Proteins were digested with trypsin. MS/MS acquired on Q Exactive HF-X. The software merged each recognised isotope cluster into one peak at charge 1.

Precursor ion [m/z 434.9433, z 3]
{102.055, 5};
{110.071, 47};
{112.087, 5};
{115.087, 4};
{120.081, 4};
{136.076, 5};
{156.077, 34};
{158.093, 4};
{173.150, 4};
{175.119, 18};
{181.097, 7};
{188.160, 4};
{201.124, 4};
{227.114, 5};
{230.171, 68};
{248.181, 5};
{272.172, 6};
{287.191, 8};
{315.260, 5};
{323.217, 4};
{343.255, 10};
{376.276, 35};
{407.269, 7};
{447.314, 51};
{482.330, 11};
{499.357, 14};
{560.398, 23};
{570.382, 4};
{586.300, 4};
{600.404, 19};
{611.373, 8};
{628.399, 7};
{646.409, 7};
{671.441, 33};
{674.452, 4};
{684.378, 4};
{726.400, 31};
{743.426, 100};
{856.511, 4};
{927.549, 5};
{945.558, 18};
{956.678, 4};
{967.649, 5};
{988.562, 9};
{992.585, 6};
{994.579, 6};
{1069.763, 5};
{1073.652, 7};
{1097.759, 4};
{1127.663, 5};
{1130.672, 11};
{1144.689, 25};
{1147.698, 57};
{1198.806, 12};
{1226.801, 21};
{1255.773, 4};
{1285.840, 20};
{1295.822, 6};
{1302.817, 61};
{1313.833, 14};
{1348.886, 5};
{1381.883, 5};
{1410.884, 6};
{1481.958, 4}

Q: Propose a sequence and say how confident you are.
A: [TMT6plex]-IREDIAK[TMT6plex]
Conf.: confident, 99%
Alternative assignments: none in contention

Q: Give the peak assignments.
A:
- 102.055: Imm-E
- 112.087: Imm-R-NH3
- 230.171: whole tag
- 315.260: a1
- 343.255: b1
- 376.276: y1
- 447.314: y2
- 482.330: b2-NH3
- 499.357: b2
- 560.398: y3
- 600.404: a3
- 611.373: b3-NH3
- 628.399: b3
- 726.400: b4-NH3
- 743.426: b4
- 856.511: b5
- 927.549: b6
- 1302.817: precursor

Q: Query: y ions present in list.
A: y1, y2 and y3.